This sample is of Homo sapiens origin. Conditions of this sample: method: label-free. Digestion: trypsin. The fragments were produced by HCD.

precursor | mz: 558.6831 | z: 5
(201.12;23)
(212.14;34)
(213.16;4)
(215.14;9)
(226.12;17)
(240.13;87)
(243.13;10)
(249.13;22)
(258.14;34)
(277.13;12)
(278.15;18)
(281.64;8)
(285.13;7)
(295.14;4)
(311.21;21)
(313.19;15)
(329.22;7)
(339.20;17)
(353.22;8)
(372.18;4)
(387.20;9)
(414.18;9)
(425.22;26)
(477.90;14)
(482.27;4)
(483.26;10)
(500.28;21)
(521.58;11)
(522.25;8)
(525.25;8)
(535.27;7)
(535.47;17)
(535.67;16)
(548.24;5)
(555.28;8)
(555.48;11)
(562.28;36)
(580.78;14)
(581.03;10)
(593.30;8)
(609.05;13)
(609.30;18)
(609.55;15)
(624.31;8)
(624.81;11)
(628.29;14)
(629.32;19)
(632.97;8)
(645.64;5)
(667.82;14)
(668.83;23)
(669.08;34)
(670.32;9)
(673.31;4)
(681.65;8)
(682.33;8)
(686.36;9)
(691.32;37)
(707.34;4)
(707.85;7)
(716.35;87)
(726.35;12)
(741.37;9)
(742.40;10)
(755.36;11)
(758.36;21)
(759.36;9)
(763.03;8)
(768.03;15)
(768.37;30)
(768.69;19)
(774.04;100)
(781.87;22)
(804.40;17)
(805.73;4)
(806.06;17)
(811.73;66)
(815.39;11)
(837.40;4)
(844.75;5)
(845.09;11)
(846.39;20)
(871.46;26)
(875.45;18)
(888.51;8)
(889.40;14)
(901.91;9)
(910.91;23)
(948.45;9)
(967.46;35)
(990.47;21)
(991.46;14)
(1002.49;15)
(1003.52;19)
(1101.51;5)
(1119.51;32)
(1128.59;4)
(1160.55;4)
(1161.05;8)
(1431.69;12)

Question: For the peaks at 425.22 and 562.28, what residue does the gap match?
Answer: Delta = 137.06; match: histidine (H) (residue mass 137.06).

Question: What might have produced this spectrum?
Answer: VGTVIGSNKLEQ(deam)MPSKEDAIEHFMK
Estimated confidence: secure, 99%

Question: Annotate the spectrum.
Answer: 774.04 -> y20+++ | 716.35 -> y12++ | 240.13 -> b3-H2O | 811.73 -> y21+++ | 691.32 -> y5 | 562.28 -> y4 | 967.46 -> y16++ | 258.14 -> b3 | 1119.51 -> y9 | 425.22 -> y3 | 201.12 -> internal-TV | 910.91 -> y15++ | 781.87 -> y13++ | 990.47 -> y8 | 846.39 -> y14++ | 875.45 -> y7 | 278.15 -> y2 | 339.20 -> b4-H2O | 804.40 -> y6 | 313.19 -> internal-PSK | 477.90 -> y12+++ | 628.29 -> internal-PSKEDA | 667.82 -> y11++ | 1431.69 -> y12 | 845.09 -> y22+++ isotope | 521.58 -> y13+++ | 624.81 -> y10++ isotope | 555.48 -> precursor-NH3^5 isotope | 243.13 -> internal-LE | 414.18 -> internal-EHF | 901.91 -> y15-H2O++ | 387.20 -> internal-GSNK | 215.14 -> internal-LE-CO | 555.28 -> precursor-NH3^5 | 624.31 -> y10++ | 1161.05 -> y20++ isotope | 281.64 -> y4++ | 285.13 -> internal-HF | 707.85 -> y12-H2O++ isotope | 844.75 -> y22+++ | 1101.51 -> y9-H2O | 673.31 -> y5-H2O | 707.34 -> y12-H2O++ | 213.16 -> internal-VI | 372.18 -> internal-LEQ(deam) | 1160.55 -> y20++

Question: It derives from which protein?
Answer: Poly [ADP-ribose] polymerase 1 (PARP1, P09874), residues 592 to 616.

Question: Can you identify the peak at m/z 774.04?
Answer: At m/z 774.04: y20+++, corresponding to the last 20 residues (GSNKLEQMPSKEDAIEHFMK), charge 3+.